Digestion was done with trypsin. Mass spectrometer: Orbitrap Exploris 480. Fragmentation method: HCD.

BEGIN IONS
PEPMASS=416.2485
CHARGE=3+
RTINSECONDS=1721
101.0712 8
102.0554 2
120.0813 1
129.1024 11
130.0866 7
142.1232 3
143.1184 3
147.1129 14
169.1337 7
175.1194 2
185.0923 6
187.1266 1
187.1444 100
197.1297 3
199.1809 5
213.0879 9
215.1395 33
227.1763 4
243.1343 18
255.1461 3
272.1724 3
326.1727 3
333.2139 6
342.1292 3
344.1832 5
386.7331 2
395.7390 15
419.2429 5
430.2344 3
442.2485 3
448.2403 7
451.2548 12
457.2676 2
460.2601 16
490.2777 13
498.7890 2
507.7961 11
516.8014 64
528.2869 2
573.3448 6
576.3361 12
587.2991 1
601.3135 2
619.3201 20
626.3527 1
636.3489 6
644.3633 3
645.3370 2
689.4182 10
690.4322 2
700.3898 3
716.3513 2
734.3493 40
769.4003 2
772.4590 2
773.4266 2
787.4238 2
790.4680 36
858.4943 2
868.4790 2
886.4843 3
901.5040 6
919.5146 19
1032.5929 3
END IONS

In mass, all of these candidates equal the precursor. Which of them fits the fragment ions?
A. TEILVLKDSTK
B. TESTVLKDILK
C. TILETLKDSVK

TILETLKDSVK, listed as C. The matched b and y ions number 6 for A, 3 for B and 14 for C.

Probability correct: 0.99
Annotation: 102.0554 [immonium E], 129.1024 [y1-H2O], 130.0866 [y1-NH3], 147.1129 [y1], 187.1444 [a2], 197.1297 [b2-H2O], 199.1809 [internal IL-CO], 215.1395 [b2], 227.1763 [internal IL], 243.1343 [internal LE], 326.1727 [internal LET-H2O], 333.2139 [y3], 344.1832 [internal LET], 386.7331 [y7-H2O²⁺], 395.7390 [y7²⁺], 430.2344 [y4-H2O], 448.2403 [y4], 451.2548 [y8-H2O²⁺], 457.2676 [b4], 460.2601 [y8²⁺], 507.7961 [y9-H2O²⁺], 516.8014 [y9²⁺], 573.3448 [y10²⁺], 576.3361 [y5], 689.4182 [y6], 772.4590 [y7-H2O], 790.4680 [y7], 901.5040 [y8-H2O], 919.5146 [y8], 1032.5929 [y9]